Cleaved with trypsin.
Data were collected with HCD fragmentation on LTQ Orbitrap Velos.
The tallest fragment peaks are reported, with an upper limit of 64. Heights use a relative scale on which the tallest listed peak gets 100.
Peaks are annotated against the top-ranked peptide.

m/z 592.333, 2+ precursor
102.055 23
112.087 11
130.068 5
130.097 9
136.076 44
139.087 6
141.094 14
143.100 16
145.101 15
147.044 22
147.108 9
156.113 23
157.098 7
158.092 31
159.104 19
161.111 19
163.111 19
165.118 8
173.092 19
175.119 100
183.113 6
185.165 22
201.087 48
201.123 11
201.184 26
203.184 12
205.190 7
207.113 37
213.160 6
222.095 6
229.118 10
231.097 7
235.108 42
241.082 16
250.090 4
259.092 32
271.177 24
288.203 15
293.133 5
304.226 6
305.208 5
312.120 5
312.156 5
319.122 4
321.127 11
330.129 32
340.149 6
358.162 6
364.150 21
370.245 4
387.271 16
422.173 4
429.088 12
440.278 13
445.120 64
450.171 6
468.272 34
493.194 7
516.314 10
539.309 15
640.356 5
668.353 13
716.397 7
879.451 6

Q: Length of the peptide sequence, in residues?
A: It contains 7 residues.

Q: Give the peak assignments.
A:
  175.119 y_1
  288.203 y_2
  387.271 y_3
  516.314 y_4
  716.397 y_6
  468.272 b_1
  539.309 b_2
  668.353 b_3
  158.092 y_1-NH3
  271.177 y_2-NH3
  370.245 y_3-NH3
  440.278 a_1
  640.356 a_3
  312.120 int(AEE-H2O)
  330.129 int(AEE)
  340.149 int(EEV-H2O)
  358.162 int(EEV)
  102.055 E immonium
  112.087 R-NH3 immonium
  136.076 Y immonium
  305.208 whole tag

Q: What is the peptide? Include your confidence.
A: [+304.2054]-YAEEVIR
Posterior probability: 0.99

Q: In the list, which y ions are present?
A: y1, y2, y3, y4 and y6.